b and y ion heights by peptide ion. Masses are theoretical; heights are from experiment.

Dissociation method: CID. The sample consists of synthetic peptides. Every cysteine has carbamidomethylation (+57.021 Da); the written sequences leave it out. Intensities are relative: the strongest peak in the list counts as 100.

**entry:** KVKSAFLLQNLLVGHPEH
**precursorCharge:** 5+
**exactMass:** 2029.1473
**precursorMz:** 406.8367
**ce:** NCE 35
#Mass;Height;assignment
119.427;1;b3+++
143.063;1;y2++
148.437;1;b4+++
156.077;3;y1
172.116;1;b5+++
191.590;1;y3++
221.139;1;b6+++
222.152;1;b4++
228.171;2;b2
257.671;1;b5++
260.119;3;y4++
263.473;4;y7+++
285.119;1;y2
288.630;9;y5++
296.529;1;b8+++
301.168;4;y8+++
331.205;1;b6++
338.164;90;y6++
339.215;31;b9+++
356.266;1;b3
382.172;4;y3
387.747;7;b7++
414.924;100;b11+++
419.563;1;y11+++
443.298;1;b4
444.289;17;b8++
451.248;19;y8++
457.258;1;y12+++
485.641;1;b13+++
504.648;1;b14+++
506.281;1;y13+++
508.270;43;y9++
508.319;43;b9++
514.335;1;b5
519.231;1;y4
529.960;1;y14+++
550.335;1;b15+++
572.299;1;y10++
576.253;5;y5
601.669;1;y16+++
621.882;28;b11++
661.403;1;b6
675.321;1;y6
678.424;1;b12++
685.383;1;y12++
727.958;1;b13++
756.469;1;b14++
774.487;1;b7
788.405;1;y7
887.571;1;b8
901.489;1;y8
1015.532;1;y9
1015.630;1;b9

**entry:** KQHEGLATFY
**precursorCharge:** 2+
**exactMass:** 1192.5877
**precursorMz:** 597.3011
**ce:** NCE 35
#Mass;Height;assignment
182.081;2;y1
257.161;2;b2
290.646;1;b5++
329.150;23;y2
347.188;1;b6++
382.706;4;b7++
394.220;5;b3
430.197;4;y3
433.230;13;b8++
469.224;1;y8++
501.234;4;y4
506.764;100;b9++
523.262;7;b4
533.254;1;y9++
580.284;3;b5
614.318;1;y5
671.340;2;y6
693.368;17;b6
764.405;22;b7
800.383;4;y7
865.453;27;b8
937.441;6;y8
1012.521;5;b9
1065.500;1;y9

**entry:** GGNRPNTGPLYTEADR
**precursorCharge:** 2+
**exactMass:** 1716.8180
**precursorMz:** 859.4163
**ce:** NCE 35
#Mass;Height;assignment
290.146;1;y2
361.183;18;y3
385.194;21;b4
426.210;1;b9++
482.247;1;b5
482.740;1;y8++
482.752;1;b10++
490.226;4;y4
511.251;1;y9++
561.775;1;y10++
564.283;2;b11++
591.273;10;y5
596.290;7;b6
614.807;4;b12++
667.323;7;y12++
679.328;8;b13++
697.338;6;b7
714.847;2;b14++
745.373;10;y13++
754.337;23;y6
754.359;23;b8
772.360;4;b15++
802.395;8;y14++
830.906;1;y15++
851.412;100;b9
867.421;2;y7
964.473;38;y8
964.496;38;b10
1021.495;29;y9
1122.543;15;y10
1127.559;24;b11
1228.607;7;b12
1236.585;5;y11
1333.638;78;y12
1357.650;39;b13
1428.687;6;b14
1489.739;1;y13
1543.714;99;b15

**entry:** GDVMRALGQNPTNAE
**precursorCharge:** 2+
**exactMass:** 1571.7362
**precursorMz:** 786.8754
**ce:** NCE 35
#Mass;Height;assignment
272.124;2;b3
333.140;4;y3
372.197;1;b7++
403.165;2;b4
434.188;1;y4
521.759;1;b10++
531.241;58;y5
559.266;11;b5
570.285;4;b11++
620.809;10;b12++
630.303;14;b6
645.284;46;y6
651.317;6;y12++
677.830;40;b13++
700.851;6;y13++
713.349;100;b14++
743.387;83;b7
758.365;9;y14++
773.342;6;y7
800.408;9;b8
830.364;43;y8
928.467;80;b9
943.448;9;y9
1014.485;7;y10
1042.510;88;b10
1139.563;1;b11
1170.586;4;y11
1240.610;10;b12
1354.653;2;b13
1425.690;1;b14

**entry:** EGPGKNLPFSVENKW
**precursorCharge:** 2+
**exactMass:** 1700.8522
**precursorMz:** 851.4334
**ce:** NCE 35
#Mass;Height;assignment
284.124;1;b3
333.192;7;y2
341.146;1;b4
397.214;1;b8++
447.235;15;y3
455.227;1;y7++
469.241;3;b5
514.264;1;b10++
560.295;7;y9++
563.798;1;b11++
576.278;18;y4
583.283;3;b6
617.317;1;y10++
628.320;1;b12++
675.346;12;y5
681.364;4;y11++
685.341;7;b13++
696.367;38;b7
709.875;3;y12++
749.388;40;b14++
758.401;52;y13++
762.378;22;y6
786.912;89;y14++
793.420;3;b8
909.446;4;y7
940.489;15;b9
1006.499;100;y8
1027.521;8;b10
1119.583;19;y9
1126.589;27;b11
1233.626;28;y10
1255.632;24;b12
1361.721;1;y11
1369.675;10;b13
1418.743;2;y12
1497.770;1;b14
1515.795;1;y13

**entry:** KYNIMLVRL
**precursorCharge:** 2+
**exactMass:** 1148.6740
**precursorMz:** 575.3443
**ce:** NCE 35
#Mass;Height;assignment
260.150;1;b4++
288.203;12;y2
292.166;10;b2
316.202;2;y5++
382.212;1;b6++
387.271;14;y3
406.208;4;b3
431.746;1;b7++
500.355;56;y4
509.797;79;b8++
511.297;5;y8++
519.293;34;b4
631.396;78;y5
650.333;6;b5
744.480;29;y6
763.417;6;b6
858.523;86;y7
862.486;8;b7
1018.587;2;b8
1021.586;100;y8

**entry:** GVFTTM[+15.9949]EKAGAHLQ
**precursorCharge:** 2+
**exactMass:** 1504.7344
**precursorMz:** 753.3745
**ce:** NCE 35
#Mass;Height;assignment
260.160;6;y2
304.166;4;b3
397.219;11;y3
405.213;6;b4
427.230;1;y8++
468.257;4;y4
500.748;2;y9++
506.261;3;b5
519.750;4;b10++
525.278;16;y5
551.271;11;y10++
555.268;1;b11++
596.315;20;y6
601.795;38;y11++
623.798;59;b12++
653.296;3;b6
675.330;52;y12++
680.340;100;b13++
724.410;22;y7
782.339;6;b7
853.453;17;y8
910.434;6;b8
981.471;14;b9
1000.488;17;y9
1038.492;9;b10
1101.536;15;y10
1109.530;19;b11
1202.583;7;y11
1246.589;12;b12
1349.652;3;y12
1359.673;2;b13

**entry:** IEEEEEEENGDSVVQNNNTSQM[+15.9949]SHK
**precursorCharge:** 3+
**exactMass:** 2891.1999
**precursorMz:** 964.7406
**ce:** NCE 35
#Mass;Height;assignment
284.172;1;y2
367.169;1;y6++
371.204;2;y3
372.177;6;b3
417.692;1;y7++
474.714;3;y8++
501.219;7;b4
518.239;3;y4
531.735;4;y9++
588.757;19;y10++
630.262;9;b5
646.298;6;y5
652.786;33;y11++
702.320;42;y12++
733.330;7;y6
751.854;7;y13++
759.304;10;b6
795.370;22;y14++
834.377;3;y7
852.884;12;y15++
881.395;26;y16++
888.347;14;b7
938.416;68;y17++
948.420;5;y8
1002.937;63;y18++
1017.389;12;b8
1062.463;2;y9
1067.459;64;y19++
1131.980;42;y20++
1176.506;4;y10
1188.454;9;b10
1196.501;58;y21++
1261.023;43;y22++
1303.481;7;b11
1304.565;6;y11
1325.544;100;y23++
1373.554;4;b24++
1390.065;11;y24++
1390.513;11;b12
1403.633;2;y12
1489.581;4;b13
1502.702;1;y13
1588.650;7;b14
1589.734;8;y14
1704.761;1;y15
1716.708;2;b15
1761.782;1;y16
1830.751;1;b16
1944.794;1;b17

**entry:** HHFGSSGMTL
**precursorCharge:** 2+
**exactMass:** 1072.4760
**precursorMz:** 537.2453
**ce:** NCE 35
#Mass;Height;assignment
233.150;15;y2
275.125;4;b2
327.143;1;b6++
355.654;2;b7++
364.190;5;y3
421.174;17;b8++
421.212;17;y4
422.194;6;b3
471.698;100;b9++
479.215;5;b4
508.244;3;y5
566.247;2;b5
595.276;1;y6
652.297;2;y7
653.279;3;b6
710.300;5;b7
799.365;4;y8
841.341;30;b8
936.424;1;y9
942.389;4;b9